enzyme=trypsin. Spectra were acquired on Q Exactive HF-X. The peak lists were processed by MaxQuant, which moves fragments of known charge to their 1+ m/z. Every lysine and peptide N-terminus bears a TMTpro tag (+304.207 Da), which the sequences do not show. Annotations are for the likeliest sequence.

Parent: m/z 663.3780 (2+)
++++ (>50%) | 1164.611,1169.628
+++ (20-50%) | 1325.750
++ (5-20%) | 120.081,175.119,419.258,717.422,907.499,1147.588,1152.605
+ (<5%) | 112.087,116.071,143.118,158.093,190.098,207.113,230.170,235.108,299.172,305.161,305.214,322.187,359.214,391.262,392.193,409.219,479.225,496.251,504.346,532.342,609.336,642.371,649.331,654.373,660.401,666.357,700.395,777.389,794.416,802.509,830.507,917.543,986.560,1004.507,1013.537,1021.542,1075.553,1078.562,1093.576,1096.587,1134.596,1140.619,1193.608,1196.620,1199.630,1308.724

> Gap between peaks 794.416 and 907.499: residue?
Here the gap is 113.083, a match for leucine or isoleucine (L/I) with its residue mass of 113.084.

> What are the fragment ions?
- R-NH3 immonium, 112.087
- F immonium, 120.081
- y1-NH3, 158.093
- y1, 175.119
- int. LQG, 299.172
- y2-NH3, 305.161
- intact tag, 305.214
- y2, 322.187
- a1, 391.262
- y3-NH3, 392.193
- y3, 409.219
- b1, 419.258
- y4-NH3, 479.225
- y4, 496.251
- a2, 504.346
- b2, 532.342
- y5, 609.336
- y6-NH3, 649.331
- p-H2O^2+, 654.373
- b3, 660.401
- y6, 666.357
- b4-NH3, 700.395
- b4, 717.422
- y7-NH3, 777.389
- y7, 794.416
- a5, 802.509
- b5, 830.507
- y8, 907.499
- b6, 917.543
- b7-H2O, 986.560
- p, 1325.750

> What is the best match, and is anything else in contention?
#1 NLQGISSFR, probability 0.99

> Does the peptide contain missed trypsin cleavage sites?
None.

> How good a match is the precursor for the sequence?
theoretical_mz=663.3785; error=-0.7 ppm.